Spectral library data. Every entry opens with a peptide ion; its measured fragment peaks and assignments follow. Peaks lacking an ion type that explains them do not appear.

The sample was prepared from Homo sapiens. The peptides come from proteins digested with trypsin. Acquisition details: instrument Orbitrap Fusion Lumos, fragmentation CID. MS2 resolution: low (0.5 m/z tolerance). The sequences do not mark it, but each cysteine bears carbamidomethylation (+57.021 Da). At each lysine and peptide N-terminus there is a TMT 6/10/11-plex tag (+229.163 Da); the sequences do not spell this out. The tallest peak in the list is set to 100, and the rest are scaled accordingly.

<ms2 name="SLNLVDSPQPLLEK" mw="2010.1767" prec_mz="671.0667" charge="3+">
<masses>376.30 377.29 415.01 505.38 506.36 519.49 527.32 571.10 592.64 618.45 657.31 697.86 731.50 753.86 756.47 782.49 818.95 828.57 853.44 871.58 958.55 1166.65 1183.70</masses>
<heights>32 6 100 52 19 8 31 16 23 34 8 37 6 14 17 4 21 50 5 12 42 5 27</heights>
<ion>"y1" "y1 iso1" "y5^2+" "y2" "y2 iso1" "b8-H2O^2+" "y7^2+" "y8^2+" "b9^2+" "y3" "b4" "b11^2+" "y4" "b12^2+" "b5" "y12-H2O^2+" "b13^2+" "y5" "b6-H2O" "b6" "b7" "b9-NH3" "b9"</ion>
</ms2>
Match probability: 99%

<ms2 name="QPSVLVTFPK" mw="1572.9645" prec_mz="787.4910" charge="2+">
<masses>330.21 358.24 376.25 473.36 620.42 641.42 721.48 754.43 778.70 820.54 853.60 933.57 936.67 937.53 954.63 1084.67 1102.74 1216.73</masses>
<heights>28 91 26 100 19 21 37 23 60 20 21 20 13 14 17 37 33 46</heights>
<ion>"a1" "b1" "y1" "y2" "y3" "b4" "y4" "b5" "p-H2O^2+" "y5" "b6" "y6" "b7-H2O" "b7-NH3" "b7" "b8-NH3" "y8-NH3" "y9"</ion>
</ms2>
Match probability: 99%

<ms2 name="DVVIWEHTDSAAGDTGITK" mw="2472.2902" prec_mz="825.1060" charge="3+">
<masses>376.31 477.38 478.32 543.37 555.08 590.47 605.64 647.51 648.50 654.09 656.48 657.46 663.22 706.37 741.85 748.53 749.54 777.80 805.83 816.62 842.57 863.47 914.40 920.63 921.56 971.60 991.56 992.58 999.40 1062.66 1063.64 1149.70 1150.65 1264.71 1265.70 1365.70 1366.70</masses>
<heights>13 31 7 9 26 11 28 34 11 13 17 9 57 14 15 43 21 100 9 7 10 31 27 58 35 26 41 30 39 12 9 19 15 12 10 9 9</heights>
<ion>"y1" "y2" "y2 iso1" "b3" "b7^2+" "y3" "b8^2+" "y4" "y4 iso1" "b9-H2O^2+" "b4" "b4 iso1" "b9^2+" "b10^2+" "b11^2+" "y5" "y5 iso1" "b12^2+" "b13^2+" "y14^2+" "b5" "y6 or b14^2+" "b15^2+" "y7" "y7 iso1" "b6" "y8" "y8 iso1" "b17^2+" "y9" "y9 iso1" "y10" "y10 iso1" "y11" "y11 iso1" "y12" "y12 iso1"</ion>
</ms2>
Match probability: 99%

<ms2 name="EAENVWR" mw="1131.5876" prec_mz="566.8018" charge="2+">
<masses>175.12 331.26 344.24 359.27 361.25 430.22 460.41 557.93 559.28 574.36 673.36 703.37 744.44 772.45 774.44 958.51</masses>
<heights>10 9 18 15 7 8 5 64 29 24 31 6 12 100 34 39</heights>
<ion>"y1" "a1" "y2-NH3" "b1" "y2" "b2" "y3" "p-H2O^2+" "b3" "y4" "b4" "y5" "a5" "b5" "y6" "b6"</ion>
</ms2>
Match probability: 99%